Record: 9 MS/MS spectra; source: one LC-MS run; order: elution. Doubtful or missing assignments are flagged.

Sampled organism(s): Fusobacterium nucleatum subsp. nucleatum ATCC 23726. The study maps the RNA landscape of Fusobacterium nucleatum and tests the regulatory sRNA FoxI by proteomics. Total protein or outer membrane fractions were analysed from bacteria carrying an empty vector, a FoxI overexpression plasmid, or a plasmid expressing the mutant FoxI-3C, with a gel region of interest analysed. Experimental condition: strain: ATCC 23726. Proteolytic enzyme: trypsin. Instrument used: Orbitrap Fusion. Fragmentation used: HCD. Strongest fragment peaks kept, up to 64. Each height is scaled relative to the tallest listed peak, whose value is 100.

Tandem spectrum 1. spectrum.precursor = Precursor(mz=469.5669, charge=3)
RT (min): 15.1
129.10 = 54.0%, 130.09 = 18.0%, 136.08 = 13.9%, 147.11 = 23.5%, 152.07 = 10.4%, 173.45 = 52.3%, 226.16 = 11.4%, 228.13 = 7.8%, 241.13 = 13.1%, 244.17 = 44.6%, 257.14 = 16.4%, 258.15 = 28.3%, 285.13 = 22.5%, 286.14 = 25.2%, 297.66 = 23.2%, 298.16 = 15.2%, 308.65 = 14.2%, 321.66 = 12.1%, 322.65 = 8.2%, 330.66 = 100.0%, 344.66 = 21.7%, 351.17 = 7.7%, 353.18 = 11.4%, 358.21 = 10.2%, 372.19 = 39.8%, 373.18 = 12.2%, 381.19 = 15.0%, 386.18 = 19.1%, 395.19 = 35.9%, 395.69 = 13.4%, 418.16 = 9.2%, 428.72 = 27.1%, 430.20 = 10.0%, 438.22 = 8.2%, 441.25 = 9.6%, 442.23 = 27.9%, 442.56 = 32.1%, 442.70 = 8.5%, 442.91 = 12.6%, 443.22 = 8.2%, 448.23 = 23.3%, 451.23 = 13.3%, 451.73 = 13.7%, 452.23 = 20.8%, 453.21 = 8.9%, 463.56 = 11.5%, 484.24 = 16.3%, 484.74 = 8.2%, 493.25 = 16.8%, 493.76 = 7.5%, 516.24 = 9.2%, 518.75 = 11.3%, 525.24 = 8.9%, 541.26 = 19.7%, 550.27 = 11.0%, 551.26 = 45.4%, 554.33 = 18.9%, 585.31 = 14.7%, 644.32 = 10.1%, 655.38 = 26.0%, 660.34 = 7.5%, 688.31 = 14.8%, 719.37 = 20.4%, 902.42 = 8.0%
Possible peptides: not identified

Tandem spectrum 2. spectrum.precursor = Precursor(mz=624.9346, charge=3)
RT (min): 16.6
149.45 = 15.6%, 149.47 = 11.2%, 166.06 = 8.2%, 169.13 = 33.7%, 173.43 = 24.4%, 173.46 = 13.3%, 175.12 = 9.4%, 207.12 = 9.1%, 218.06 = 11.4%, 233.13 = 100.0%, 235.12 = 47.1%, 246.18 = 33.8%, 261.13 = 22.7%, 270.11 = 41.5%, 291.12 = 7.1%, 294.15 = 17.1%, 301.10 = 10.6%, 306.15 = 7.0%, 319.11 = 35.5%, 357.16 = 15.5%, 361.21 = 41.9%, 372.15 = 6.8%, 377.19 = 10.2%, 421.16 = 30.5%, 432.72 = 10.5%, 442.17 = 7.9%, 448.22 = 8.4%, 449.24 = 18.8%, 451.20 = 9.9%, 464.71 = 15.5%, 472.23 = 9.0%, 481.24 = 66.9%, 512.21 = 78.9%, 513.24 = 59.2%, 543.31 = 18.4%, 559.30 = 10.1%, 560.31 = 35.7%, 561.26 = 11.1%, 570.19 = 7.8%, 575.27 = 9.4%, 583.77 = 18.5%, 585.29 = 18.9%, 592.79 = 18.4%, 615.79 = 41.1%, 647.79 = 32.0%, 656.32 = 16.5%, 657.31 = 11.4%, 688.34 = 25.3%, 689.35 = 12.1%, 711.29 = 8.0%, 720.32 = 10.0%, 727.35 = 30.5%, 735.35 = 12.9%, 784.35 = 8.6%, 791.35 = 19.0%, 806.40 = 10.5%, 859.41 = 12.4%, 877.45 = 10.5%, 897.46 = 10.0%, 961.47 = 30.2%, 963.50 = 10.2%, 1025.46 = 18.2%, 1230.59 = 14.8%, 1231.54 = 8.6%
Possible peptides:
1. M(ox)LC(cam)GTPGDPHAAHAM(diox)MK: 0.15
2. M(ox)LC(cam)GTPGDPHAAHAMM(diox)K: 0.15
3. anything else: 0.70
Same sequence; the site is what is uncertain.
Peak identities (best match): a2 = 233.13, b2 = 261.13, int PGD = 270.11, int C(cam)GT-H2O = 301.10, int C(cam)GT = 319.11, b3-CH4SO = 357.16, int PHAA = 377.19, b3 = 421.16, y8++ = 464.71, y9++ = 513.24, int PHAAHA = 585.29, y12++ = 647.79, y6 = 720.32, y7 = 791.35, y9 = 1025.46

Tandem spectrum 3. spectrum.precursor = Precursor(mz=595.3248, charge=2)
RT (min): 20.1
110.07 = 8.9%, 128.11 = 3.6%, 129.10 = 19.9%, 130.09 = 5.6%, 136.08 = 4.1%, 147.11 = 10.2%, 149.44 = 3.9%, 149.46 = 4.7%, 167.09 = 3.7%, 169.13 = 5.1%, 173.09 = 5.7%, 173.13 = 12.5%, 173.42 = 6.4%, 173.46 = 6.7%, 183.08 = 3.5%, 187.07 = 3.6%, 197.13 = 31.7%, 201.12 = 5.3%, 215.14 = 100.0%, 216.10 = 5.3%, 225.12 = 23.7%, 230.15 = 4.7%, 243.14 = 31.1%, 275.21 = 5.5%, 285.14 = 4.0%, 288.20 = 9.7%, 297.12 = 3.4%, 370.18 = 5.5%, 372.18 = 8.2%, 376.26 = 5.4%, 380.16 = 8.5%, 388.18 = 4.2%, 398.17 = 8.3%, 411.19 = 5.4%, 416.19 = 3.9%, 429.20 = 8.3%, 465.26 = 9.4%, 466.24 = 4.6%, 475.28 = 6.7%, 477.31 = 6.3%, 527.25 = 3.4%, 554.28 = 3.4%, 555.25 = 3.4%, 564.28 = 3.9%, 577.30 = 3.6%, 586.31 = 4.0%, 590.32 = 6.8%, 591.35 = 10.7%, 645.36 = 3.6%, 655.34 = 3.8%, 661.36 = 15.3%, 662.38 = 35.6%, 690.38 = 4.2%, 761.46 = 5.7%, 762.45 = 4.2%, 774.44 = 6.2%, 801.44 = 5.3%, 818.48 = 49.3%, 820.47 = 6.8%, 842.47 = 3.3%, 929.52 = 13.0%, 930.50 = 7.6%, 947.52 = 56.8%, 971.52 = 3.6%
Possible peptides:
1. (ac)-SLEGVANTTKK: 0.80
2. anything else: 0.20
Peak identities: y1-H2O = 129.10, y1-NH3 = 130.09, y1 = 147.11, int EG = 187.07, a2 = 215.14, int NT = 216.10, b2-H2O = 225.12, int TK = 230.15, b2 = 243.14, y2 = 275.21, b3 = 372.18, y3 = 376.26, int ANTT = 388.18, b4-H2O = 411.19, b4 = 429.20, y9-H2O++ = 465.26, y4 = 477.31, y5 = 591.35, y6-NH3 = 645.36, y6 = 662.38, y7 = 761.46, y8-NH3 = 801.44, y8 = 818.48, y9-H2O = 929.52, y9-NH3 = 930.50, y9 = 947.52

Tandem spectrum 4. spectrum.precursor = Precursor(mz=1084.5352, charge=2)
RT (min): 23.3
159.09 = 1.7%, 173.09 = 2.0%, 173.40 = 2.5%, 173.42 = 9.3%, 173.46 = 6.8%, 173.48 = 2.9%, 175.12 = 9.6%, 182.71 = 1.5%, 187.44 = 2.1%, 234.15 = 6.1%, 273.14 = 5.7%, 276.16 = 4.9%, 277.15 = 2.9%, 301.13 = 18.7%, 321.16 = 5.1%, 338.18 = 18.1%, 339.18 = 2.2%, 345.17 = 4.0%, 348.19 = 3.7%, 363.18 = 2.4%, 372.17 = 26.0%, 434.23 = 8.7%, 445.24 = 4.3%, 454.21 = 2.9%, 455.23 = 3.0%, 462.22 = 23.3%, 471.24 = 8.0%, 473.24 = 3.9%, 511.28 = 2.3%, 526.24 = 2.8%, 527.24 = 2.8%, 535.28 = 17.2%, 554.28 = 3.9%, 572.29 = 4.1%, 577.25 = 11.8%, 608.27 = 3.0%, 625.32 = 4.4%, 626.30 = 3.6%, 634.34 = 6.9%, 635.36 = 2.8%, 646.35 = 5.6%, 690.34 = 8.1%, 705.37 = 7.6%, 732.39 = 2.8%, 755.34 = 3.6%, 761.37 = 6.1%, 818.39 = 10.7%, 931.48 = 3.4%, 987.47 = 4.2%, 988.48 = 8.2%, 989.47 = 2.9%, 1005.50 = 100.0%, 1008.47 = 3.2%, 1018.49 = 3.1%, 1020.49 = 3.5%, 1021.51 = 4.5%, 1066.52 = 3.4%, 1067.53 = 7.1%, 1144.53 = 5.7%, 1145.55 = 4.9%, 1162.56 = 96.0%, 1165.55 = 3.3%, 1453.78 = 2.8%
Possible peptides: none found

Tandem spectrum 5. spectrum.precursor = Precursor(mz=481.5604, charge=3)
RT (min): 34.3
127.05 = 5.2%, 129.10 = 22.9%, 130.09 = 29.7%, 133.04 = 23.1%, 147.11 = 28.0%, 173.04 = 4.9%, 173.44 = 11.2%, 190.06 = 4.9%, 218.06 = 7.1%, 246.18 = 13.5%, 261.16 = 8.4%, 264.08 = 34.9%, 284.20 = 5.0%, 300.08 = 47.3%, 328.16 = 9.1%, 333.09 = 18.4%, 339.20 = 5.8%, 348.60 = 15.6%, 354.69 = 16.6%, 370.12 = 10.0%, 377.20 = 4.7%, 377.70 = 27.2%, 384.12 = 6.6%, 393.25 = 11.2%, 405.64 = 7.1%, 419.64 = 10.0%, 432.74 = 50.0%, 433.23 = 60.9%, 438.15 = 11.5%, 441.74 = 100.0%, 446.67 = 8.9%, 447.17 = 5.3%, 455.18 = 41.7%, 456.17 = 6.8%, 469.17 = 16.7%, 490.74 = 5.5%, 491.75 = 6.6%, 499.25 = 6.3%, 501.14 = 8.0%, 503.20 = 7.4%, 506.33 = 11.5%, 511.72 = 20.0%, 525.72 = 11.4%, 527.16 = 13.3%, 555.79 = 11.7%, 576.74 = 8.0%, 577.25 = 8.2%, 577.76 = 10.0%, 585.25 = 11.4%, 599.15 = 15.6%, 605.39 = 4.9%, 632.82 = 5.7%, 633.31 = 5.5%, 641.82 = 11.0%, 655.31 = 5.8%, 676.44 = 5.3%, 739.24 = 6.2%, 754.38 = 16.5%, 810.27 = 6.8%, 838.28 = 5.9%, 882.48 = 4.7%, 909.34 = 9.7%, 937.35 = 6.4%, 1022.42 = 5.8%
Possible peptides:
1. C(cam)GDIDPAAVLFVK with a calcium ion in place of two protons (+37.947 Da) (unlocalised): 0.90
Peak identities: y1-H2O = 129.10, y1-NH3 = 130.09, a1 = 133.04, y1 = 147.11, a2 = 190.06, b2 = 218.06, y2 = 246.18, int AVL = 284.20, b3 = 333.09, int PAAV = 339.20, y3 = 393.25, y9-NH3++ = 490.74, y9++ = 499.25, y4 = 506.33, y10++ = 555.79, b5 = 599.15, y5 = 605.39, y12-H2O++ = 632.82, y12-NH3++ = 633.31, y12++ = 641.82, y6 = 676.44, a8 = 810.27, b8 = 838.28, a9 = 909.34, b9 = 937.35

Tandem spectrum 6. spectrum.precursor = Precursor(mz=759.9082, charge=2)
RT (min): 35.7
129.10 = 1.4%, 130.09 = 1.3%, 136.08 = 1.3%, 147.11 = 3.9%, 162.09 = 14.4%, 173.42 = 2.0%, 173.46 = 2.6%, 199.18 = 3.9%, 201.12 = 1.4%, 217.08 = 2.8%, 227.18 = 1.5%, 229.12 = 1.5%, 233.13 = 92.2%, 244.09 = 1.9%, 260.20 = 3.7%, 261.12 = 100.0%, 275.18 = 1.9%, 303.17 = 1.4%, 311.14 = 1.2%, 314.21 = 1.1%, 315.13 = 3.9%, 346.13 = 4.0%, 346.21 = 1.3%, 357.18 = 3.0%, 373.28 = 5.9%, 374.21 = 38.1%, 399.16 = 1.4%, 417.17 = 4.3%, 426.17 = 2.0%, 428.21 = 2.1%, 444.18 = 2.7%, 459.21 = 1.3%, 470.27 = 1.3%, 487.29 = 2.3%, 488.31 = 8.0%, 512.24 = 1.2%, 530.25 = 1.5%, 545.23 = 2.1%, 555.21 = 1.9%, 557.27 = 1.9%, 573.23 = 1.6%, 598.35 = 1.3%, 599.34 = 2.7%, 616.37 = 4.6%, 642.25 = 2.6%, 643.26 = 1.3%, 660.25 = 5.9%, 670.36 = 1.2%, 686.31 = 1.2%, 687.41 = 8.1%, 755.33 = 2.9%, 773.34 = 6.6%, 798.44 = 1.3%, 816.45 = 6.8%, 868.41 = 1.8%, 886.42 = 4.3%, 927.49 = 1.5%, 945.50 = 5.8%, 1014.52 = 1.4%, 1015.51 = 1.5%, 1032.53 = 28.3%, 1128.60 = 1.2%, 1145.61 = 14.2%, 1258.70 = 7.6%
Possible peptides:
1. (+26)-AYLISEEAQDLLK: 0.80
2. anything else: 0.20
Peak identities: y1-H2O = 129.10, y1-NH3 = 130.09, immonium Y = 136.08, y1 = 147.11, int LI-CO = 199.18, int IS = 201.12, int SE = 217.08, int LI = 227.18, int DL = 229.12, a2 = 233.13, int QD = 244.09, y2 = 260.20, b2 = 261.12, int LIS = 314.21, int AQD = 315.13, int SEE = 346.13, a3 = 346.21, int QDL = 357.18, y3 = 373.28, b3 = 374.21, int SEEA = 417.17, int AQDL = 428.21, int EAQD = 444.18, int ISEE = 459.21, b4 = 487.29, y4 = 488.31, y5-NH3 = 599.34, y5 = 616.37, y6 = 687.41, y7-H2O = 798.44, y7 = 816.45, y8-H2O = 927.49, y8 = 945.50, y9-H2O = 1014.52, y9-NH3 = 1015.51, y9 = 1032.53, y10-NH3 = 1128.60, y10 = 1145.61, y11 = 1258.70

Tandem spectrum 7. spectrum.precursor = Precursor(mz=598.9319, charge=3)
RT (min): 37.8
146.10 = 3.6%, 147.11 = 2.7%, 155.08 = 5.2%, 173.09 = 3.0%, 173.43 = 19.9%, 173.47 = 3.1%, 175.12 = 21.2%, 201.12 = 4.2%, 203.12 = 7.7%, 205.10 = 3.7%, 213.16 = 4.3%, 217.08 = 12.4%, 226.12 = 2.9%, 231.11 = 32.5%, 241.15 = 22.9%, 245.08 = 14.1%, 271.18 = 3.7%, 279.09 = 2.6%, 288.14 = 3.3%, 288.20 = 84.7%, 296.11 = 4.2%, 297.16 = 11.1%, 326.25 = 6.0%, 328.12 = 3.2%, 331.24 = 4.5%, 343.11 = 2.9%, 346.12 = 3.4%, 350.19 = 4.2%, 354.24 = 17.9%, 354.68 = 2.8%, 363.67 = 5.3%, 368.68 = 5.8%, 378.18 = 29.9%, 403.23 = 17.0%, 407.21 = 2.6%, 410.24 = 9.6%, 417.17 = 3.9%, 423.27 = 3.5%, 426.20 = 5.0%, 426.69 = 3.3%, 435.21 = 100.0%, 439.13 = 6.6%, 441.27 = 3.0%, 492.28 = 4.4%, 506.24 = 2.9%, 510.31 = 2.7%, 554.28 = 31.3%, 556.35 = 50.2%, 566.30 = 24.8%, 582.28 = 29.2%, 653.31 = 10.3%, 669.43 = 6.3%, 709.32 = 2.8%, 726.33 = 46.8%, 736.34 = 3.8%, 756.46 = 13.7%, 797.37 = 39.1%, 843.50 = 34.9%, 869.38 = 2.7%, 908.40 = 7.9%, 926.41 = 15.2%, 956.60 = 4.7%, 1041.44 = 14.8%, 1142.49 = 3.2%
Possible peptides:
1. (+26)-FGFGFATDEAC(cam)YDIR: 0.90
Share of listed intensity explained: 67%
Peak identities: a1 = 146.10, y1 = 175.12, a2 = 203.12, int GF = 205.10, int TD = 217.08, b2 = 231.11, int DE = 245.08, y2-NH3 = 271.18, y2 = 288.20, a3 = 350.19, y5++ = 363.67, b3 = 378.18, y3 = 403.23, a4 = 407.21, b4 = 435.21, int C(cam)YD = 439.13, a5 = 554.28, y4 = 566.30, b5 = 582.28, b6 = 653.31, y12++ = 709.32, y5 = 726.33, b7-H2O = 736.34, y6 = 797.37, b8 = 869.38, y7-H2O = 908.40, y7 = 926.41, y8 = 1041.44, y9 = 1142.49

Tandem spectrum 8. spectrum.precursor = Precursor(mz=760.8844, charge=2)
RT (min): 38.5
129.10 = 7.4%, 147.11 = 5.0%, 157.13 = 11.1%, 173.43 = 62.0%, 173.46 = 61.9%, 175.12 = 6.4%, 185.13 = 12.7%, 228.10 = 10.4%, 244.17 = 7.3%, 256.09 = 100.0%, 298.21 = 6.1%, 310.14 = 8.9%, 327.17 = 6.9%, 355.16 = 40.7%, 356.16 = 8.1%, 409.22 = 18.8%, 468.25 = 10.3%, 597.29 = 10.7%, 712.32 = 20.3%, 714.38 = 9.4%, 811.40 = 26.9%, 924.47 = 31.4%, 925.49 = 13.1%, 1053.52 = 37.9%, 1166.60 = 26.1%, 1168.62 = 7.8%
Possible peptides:
1. (+26)-DNVLELVSTDSFR: 0.85
2. anything else: 0.15
Share of listed intensity explained: 61%
Peak identities: y1 = 175.12, a2 = 228.10, b2 = 256.09, a3 = 327.17, b3 = 355.16, y3 = 409.22, b4 = 468.25, b5 = 597.29, y6 = 712.32, y7 = 811.40, y8 = 924.47, y9 = 1053.52, y10 = 1166.60

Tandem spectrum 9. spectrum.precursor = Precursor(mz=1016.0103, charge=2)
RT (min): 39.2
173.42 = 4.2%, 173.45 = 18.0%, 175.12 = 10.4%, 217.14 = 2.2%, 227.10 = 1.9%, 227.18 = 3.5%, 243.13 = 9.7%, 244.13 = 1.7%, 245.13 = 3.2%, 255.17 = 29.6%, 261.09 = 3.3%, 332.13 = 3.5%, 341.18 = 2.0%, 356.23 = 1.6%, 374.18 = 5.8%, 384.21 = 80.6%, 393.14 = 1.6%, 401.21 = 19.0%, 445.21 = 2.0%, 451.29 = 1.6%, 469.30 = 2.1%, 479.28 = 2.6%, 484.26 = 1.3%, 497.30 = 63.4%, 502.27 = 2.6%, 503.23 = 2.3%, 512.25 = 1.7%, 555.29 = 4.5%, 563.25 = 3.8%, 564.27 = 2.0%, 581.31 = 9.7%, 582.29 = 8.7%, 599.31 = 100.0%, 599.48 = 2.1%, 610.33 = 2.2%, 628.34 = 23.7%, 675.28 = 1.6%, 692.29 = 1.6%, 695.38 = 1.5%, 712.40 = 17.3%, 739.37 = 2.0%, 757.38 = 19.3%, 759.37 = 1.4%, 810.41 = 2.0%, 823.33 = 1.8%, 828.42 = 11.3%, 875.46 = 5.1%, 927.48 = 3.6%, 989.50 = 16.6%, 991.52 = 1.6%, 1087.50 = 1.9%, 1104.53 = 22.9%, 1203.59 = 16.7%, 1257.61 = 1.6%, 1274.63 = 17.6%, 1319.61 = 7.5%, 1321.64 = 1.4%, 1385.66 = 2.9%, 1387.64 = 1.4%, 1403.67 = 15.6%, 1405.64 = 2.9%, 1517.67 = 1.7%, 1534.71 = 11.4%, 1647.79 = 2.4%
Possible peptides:
1. (fo)-ILELMEAVDNYIPTPER: 0.90
Share of listed intensity explained: 91%
Peak identities: y1 = 175.12, int LM-CO = 217.14, int PE = 227.10, a2 = 227.18, int LE = 243.13, int LM = 245.13, b2 = 255.17, int ME = 261.09, int MEA = 332.13, int ELM = 374.18, b3 = 384.21, int DNY = 393.14, y3 = 401.21, int LMEA = 445.21, a4 = 469.30, b4-H2O = 479.28, y4-H2O = 484.26, b4 = 497.30, y4 = 502.27, y5-H2O = 581.31, y5-NH3 = 582.29, y5 = 599.31, b5-H2O = 610.33, b5 = 628.34, y6-NH3 = 695.38, y6 = 712.40, b6-H2O = 739.37, b6 = 757.38, b7-H2O = 810.41, b7 = 828.42, y7 = 875.46, b8 = 927.48, y8 = 989.50, y9-NH3 = 1087.50, y9 = 1104.53, y10 = 1203.59, y11-NH3 = 1257.61, y11 = 1274.63, b11 = 1319.61, y12-H2O = 1385.66, y12 = 1403.67, y13-NH3 = 1517.67, y13 = 1534.71, y14 = 1647.79